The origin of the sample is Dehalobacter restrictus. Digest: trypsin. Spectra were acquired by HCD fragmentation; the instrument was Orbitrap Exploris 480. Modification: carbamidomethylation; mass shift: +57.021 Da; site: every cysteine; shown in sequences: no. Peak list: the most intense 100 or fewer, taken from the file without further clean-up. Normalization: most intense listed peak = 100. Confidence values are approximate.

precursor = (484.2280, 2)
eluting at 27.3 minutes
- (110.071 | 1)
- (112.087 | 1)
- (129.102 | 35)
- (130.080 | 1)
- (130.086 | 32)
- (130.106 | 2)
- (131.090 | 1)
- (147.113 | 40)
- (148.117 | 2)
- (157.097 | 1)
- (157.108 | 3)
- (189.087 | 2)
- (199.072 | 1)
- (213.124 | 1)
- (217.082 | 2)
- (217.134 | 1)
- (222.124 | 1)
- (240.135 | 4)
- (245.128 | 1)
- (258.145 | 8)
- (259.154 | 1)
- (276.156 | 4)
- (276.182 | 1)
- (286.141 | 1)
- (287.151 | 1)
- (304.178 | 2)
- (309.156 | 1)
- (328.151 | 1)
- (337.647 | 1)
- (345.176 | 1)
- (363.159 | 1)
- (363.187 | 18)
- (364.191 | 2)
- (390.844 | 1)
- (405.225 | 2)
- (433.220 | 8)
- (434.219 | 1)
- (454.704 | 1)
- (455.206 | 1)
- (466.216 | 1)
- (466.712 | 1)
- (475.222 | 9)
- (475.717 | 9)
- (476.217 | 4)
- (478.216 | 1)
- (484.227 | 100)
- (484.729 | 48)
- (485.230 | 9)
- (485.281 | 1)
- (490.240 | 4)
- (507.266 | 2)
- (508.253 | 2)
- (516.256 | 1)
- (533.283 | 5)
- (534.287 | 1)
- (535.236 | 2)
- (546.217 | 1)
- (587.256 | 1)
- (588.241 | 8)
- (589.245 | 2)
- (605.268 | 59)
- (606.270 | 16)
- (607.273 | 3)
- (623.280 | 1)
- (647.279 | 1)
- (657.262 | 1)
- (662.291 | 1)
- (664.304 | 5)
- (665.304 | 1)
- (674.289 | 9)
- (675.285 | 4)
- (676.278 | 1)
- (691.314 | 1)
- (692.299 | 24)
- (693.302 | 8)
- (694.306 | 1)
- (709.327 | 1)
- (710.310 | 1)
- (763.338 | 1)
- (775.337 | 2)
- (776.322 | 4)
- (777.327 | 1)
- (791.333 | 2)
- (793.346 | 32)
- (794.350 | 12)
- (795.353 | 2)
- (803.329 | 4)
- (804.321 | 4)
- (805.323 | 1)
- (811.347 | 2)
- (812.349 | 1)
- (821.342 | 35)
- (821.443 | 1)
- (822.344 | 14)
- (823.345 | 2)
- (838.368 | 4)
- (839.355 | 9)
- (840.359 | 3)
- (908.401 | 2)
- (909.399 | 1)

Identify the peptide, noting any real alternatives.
{"RFEGDSEK": "99%"}

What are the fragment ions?
- 112.087: immonium R-NH3
- 129.102: y1-H2O
- 130.086: y1-NH3
- 130.106: y1-H2O 13C
- 131.090: y1-NH3 13C
- 147.113: y1
- 148.117: y1 13C
- 189.087: int SE-CO
- 199.072: int SE-H2O
- 217.082: int SE
- 258.145: y2-H2O
- 276.156: y2
- 276.182: a2
- 287.151: b2-NH3
- 304.178: b2
- 337.647: b6-H2O^2
- 345.176: y3-H2O
- 363.187: y3
- 364.191: y3 13C
- 405.225: a3
- 433.220: b3
- 434.219: b3 13C
- 475.222: prec-H2O^2
- 475.717: prec-NH3^2
- 476.217: prec-NH3^2 13C
- 478.216: y4
- 484.227: prec^2
- 484.729: prec^2 13C
- 485.230: prec^2 13C2
- 490.240: b4
- 535.236: y5
- 587.256: b5-H2O
- 588.241: b5-NH3
- 589.245: b5-NH3 13C
- 605.268: b5
- 606.270: b5 13C
- 607.273: b5 13C2
- 664.304: a6
- 665.304: a6 13C
- 674.289: b6-H2O
- 692.299: b6
- 693.302: b6 13C
- 694.306: b6 13C2
- 793.346: a7
- 794.350: a7 13C
- 795.353: a7 13C2
- 803.329: b7-H2O
- 804.321: b7-NH3
- 805.323: b7-NH3 13C
- 811.347: y7
- 812.349: y7 13C
- 821.342: b7
- 822.344: b7 13C
- 823.345: b7 13C2

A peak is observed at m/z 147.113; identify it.
You are looking at y1 at m/z 147.113, which corresponds to the last residue (K), charge 1+.

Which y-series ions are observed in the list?
y1, y2, y3, y4, y5 and y7.